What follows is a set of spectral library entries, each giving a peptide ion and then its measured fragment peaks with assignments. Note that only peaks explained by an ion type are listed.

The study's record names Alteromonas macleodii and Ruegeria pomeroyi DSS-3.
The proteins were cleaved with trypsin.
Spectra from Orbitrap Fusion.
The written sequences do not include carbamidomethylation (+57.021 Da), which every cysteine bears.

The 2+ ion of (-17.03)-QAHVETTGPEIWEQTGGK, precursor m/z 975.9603
<pre>
[159.091,51] <W immonium>
[204.134,70] <y2+>
[261.155,148] <y3+>
[292.140,195] <a3+>
[320.134,999] <b3+>
[362.202,204] <y4+>
[391.208,393] <a4+>
[419.203,478] <b4+>
[473.235,90] <y5-NH3+>
[490.261,120] <y5+>
[520.251,64] <a5+>
[548.245,426] <b5+>
[619.303,165] <y6+>
[631.281,152] <b6-H2O+>
[649.291,127] <b6+>
[732.327,77] <b7-H2O+>
[789.345,73] <b8-H2O+>
[805.382,225] <y7+>
[807.365,69] <b8+>
[918.470,59] <y8+>
[967.456,68] <precursor-NH3++>
[1033.455,89] <b10+>
[1144.562,143] <y10+>
[1146.545,126] <b11+>
[1201.579,226] <y11+>
[1302.630,144] <y12+>
[1403.672,178] <y13+>
[1514.701,55] <y14-H2O+>
[1532.721,170] <y14+>
[1631.787,51] <y15+>
[1632.781,70] <y15+ isotope>
</pre>
How sure: secure, 99%